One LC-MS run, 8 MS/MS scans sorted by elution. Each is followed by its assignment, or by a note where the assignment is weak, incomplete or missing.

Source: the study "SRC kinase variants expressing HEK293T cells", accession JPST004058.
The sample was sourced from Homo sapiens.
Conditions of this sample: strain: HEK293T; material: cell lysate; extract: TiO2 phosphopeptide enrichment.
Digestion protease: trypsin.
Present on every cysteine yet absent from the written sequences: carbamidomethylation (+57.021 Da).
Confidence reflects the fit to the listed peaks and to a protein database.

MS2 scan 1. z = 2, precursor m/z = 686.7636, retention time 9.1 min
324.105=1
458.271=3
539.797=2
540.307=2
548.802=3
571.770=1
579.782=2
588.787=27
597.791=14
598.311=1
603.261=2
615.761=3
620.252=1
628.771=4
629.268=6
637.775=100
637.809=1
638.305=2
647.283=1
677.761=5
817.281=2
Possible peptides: {"S[Phospho]RS[Phospho]RTS[Phospho]PVSR": "very weak, 35%", "S[Phospho]RSRT[Phospho]S[Phospho]PVSR": "very weak, 10%"}
These differ only in where the modification sits.
Peak assignments (first sequence): precursor-H3PO4^2+ (637.775), precursor-H2O^2+ (677.761), y4 (458.271), b6-H3PO4 (817.281), y9^2+ (603.261), b2 (324.105)

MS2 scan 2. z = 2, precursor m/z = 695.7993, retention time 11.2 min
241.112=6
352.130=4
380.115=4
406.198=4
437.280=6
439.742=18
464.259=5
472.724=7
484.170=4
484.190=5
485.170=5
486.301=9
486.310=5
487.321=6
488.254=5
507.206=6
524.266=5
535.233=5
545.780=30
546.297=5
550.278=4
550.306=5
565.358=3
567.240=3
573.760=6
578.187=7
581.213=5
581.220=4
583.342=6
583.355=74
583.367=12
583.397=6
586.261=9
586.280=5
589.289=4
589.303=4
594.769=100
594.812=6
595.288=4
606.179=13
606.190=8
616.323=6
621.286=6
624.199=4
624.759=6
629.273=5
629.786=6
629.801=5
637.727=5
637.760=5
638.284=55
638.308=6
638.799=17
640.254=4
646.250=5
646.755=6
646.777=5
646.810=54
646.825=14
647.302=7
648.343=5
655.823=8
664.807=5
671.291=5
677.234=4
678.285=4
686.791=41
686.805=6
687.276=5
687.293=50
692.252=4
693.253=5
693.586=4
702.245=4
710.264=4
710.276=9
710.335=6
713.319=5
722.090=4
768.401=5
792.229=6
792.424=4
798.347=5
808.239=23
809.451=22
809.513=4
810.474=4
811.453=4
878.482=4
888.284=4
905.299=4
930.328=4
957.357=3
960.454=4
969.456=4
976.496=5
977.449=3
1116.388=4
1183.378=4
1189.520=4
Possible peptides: {"DSPDS[Phospho]PEPPNKK": "very strong, 99%"}
Formula: C55H88N15O25P
From protein: Integrator complex subunit 13 (INTS13, Q9NVM9)
Order not shown by the fragments: P3-S5, P6-E7, P9-N10
Peak assignments: y10^2+ (594.769), y5 (583.355), y11^2+ (638.284), precursor-H3PO4^2+ (646.810), precursor-H2O^2+ isotope (687.293), precursor-H2O^2+ (686.791), y10-H3PO4^2+ (545.780), b7 (808.239), y7 (809.451), y8-H3PO4^2+ (439.742), int. PDS[Phospho]PE (606.179), y4 (486.301), b11-H3PO4^2+ (573.760), y11-H2O^2+ (629.273), b7-H3PO4 (710.264), b10 (1116.388), b8 (905.299), y7-NH3 (792.424), b6-H3PO4 (581.220), b5-H3PO4 (484.170)

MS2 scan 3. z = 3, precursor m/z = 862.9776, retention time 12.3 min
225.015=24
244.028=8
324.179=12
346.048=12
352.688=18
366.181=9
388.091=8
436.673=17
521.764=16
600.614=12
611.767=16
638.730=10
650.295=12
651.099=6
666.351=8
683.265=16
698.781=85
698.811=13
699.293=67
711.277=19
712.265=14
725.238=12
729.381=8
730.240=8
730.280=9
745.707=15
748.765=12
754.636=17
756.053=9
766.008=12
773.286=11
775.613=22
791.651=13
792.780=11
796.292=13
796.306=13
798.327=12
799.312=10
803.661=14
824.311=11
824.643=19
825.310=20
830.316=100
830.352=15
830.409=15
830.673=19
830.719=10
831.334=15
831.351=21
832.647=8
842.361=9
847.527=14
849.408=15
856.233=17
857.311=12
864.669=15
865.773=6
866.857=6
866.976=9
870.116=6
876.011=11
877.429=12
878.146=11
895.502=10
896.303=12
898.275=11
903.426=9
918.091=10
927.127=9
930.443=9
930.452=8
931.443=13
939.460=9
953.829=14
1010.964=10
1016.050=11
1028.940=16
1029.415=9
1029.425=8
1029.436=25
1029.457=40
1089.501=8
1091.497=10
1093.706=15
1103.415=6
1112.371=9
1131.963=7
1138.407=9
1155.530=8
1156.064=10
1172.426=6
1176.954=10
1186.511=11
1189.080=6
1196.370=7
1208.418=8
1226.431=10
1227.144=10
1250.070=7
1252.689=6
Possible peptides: not identified

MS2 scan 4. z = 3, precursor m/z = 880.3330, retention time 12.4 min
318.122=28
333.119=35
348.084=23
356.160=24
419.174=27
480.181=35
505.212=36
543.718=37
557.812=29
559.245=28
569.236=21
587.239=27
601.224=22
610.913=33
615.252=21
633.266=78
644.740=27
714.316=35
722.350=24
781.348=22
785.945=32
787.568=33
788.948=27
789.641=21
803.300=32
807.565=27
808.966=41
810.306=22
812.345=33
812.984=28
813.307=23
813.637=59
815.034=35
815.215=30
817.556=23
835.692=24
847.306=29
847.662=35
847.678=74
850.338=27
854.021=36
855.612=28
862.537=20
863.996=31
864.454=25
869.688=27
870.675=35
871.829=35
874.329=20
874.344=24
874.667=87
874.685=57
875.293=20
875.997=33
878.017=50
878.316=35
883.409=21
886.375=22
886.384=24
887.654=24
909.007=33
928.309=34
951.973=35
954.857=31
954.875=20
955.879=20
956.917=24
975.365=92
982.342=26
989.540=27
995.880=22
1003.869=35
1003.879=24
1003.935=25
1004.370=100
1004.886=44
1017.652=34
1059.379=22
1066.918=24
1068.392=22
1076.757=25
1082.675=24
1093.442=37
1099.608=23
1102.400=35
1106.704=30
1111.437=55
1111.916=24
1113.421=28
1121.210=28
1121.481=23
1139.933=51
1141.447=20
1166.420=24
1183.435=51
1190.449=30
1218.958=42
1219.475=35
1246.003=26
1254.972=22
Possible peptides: {"MAASGSQGPSCESTSN[Deamidated]GRHS[Phospho]AS[Phospho]SPK": "very weak, 30%"}
Peak assignments: y17^2+ (975.365), precursor-NH3^3+ (874.667), b7 (633.266), precursor-H3PO4^3+ (847.678), y21^2+ (1139.933), y22^2+ (1183.435), y23^2+ (1218.958), y9^2+ (543.718), b6 (505.212), y20-H2O^2+ (1102.400), y4-H2O (480.181), y18^2+ (1003.869), y14^2+ (803.300), y11^2+ (644.740), y9-H2O (1068.392), y19-NH3^2+ (1059.379), y10^2+ (601.224), y5 (569.236), b7-H2O (615.252), precursor-H2O^3+ (874.329), y18-H3PO4^2+ (954.875)

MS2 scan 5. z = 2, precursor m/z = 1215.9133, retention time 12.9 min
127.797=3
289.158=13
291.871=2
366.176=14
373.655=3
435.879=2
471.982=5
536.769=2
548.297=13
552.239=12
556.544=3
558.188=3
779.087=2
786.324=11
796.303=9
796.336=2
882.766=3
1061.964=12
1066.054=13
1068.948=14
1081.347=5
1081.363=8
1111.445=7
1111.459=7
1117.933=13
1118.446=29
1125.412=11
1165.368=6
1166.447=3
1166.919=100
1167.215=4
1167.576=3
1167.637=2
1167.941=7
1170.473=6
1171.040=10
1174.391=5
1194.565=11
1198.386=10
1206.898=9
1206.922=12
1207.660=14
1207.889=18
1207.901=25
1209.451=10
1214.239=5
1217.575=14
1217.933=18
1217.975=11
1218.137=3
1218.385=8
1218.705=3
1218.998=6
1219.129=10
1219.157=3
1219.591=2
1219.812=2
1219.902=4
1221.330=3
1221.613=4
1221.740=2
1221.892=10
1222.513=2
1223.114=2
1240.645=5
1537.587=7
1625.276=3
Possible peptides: {"HLDGEEDGSS[Phospho]DQS[Phospho]QAS[Phospho]GTTGGR": "very weak, 20%", "HLDGEEDGSS[Phospho]DQS[Phospho]QASGTT[Phospho]GGR": "very weak, 15%", "HLDGEEDGS[Phospho]SDQS[Phospho]QAS[Phospho]GTTGGR": "very weak, 10%", "HLDGEEDGS[Phospho]SDQS[Phospho]QASGTT[Phospho]GGR": "very weak, 5%"}
These differ only in where the modification sits.
Peak assignments (first sequence): precursor-H3PO4^2+ (1166.919), b3 (366.176), y3 (289.158), b5 (552.239), y8 (786.324), y11 (1209.451), b7 (796.303), precursor-H2O^2+ (1206.898), y10 (1081.363), y11-H3PO4 (1111.459)

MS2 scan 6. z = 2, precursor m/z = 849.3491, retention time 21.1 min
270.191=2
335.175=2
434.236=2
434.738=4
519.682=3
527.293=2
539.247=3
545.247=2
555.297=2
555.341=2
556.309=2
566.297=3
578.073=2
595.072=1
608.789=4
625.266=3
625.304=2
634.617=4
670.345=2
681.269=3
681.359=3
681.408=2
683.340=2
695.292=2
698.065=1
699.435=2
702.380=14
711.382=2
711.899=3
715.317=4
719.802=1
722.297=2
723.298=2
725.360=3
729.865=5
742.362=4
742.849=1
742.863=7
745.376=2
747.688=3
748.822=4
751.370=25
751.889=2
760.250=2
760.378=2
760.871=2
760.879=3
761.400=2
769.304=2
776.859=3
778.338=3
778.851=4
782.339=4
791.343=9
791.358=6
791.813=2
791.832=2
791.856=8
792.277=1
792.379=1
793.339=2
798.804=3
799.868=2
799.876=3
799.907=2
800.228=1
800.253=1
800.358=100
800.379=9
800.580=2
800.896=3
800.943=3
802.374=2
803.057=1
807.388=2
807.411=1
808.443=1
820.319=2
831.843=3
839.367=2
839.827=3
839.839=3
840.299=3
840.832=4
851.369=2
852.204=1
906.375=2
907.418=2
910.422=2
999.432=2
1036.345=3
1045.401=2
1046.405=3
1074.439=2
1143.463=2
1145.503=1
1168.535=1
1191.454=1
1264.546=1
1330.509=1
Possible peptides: {"RLS[Phospho]STS[Phospho]LAS[Phospho]GHSVR": "very weak, 25%", "RLSS[Phospho]TS[Phospho]LAS[Phospho]GHSVR": "very weak, 20%", "RLSST[Phospho]S[Phospho]LAS[Phospho]GHSVR": "very weak, 10%"}
These differ only in where the modification sits.
Peak assignments (first sequence): precursor-H3PO4^2+ (800.358), precursor-NH3^2+ (840.832), b5 (625.266), b2 (270.191), y5 (555.297), b7-H3PO4 (807.388), b5-H3PO4 (527.293), y7 (793.339), b9-H3PO4 (1045.401), y6 (722.297), y8-H3PO4 (808.443), b6 (792.277), y12-H3PO4 (1330.509)

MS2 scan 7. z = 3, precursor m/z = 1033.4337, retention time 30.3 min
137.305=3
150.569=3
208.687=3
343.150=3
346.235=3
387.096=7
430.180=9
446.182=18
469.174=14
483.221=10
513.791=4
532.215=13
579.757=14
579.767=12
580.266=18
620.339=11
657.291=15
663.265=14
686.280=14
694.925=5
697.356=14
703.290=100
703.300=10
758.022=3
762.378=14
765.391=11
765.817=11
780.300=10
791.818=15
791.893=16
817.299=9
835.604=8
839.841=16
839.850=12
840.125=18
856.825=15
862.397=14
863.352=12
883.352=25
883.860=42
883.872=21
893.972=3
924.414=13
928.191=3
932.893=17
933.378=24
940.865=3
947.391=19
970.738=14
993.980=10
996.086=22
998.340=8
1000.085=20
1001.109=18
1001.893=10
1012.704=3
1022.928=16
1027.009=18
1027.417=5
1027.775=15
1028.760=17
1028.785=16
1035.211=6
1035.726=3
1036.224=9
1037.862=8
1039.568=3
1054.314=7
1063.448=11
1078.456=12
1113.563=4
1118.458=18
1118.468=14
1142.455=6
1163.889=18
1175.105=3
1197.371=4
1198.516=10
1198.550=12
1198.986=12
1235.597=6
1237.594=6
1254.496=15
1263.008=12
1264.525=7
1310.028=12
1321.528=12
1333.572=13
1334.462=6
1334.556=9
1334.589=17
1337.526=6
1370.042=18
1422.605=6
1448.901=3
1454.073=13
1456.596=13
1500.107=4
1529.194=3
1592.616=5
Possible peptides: unknown

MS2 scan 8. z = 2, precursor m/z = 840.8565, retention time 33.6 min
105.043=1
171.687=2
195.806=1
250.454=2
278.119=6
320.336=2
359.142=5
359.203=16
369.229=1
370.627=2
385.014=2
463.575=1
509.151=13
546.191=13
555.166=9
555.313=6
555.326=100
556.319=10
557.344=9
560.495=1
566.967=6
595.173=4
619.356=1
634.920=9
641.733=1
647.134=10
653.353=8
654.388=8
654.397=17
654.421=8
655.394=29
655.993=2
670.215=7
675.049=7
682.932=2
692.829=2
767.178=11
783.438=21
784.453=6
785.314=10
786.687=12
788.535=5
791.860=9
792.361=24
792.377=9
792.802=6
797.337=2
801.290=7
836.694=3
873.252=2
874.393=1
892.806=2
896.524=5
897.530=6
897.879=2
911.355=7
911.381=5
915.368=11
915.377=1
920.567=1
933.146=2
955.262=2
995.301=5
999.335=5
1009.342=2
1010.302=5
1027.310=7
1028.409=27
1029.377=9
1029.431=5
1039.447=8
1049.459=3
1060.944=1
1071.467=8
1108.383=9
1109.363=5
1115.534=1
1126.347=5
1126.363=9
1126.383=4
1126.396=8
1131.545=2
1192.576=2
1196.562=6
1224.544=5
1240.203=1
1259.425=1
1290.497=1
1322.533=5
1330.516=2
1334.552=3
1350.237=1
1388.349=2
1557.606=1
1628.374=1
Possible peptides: {"S[Phospho]EEDEDLEVPVPSR": "moderate, 80%"}
Peak assignments: y5 (555.326), b9-H3PO4 (1028.409), y7 (783.438), y6 (654.397), y3 (359.203), b6-H2O (767.178), precursor-H3PO4^2+ (791.860), b9-H2O (1108.383), b8 (1027.310), y8 (896.524), b11-H3PO4 (1224.544), b9 (1126.383), y12^2+ (692.829)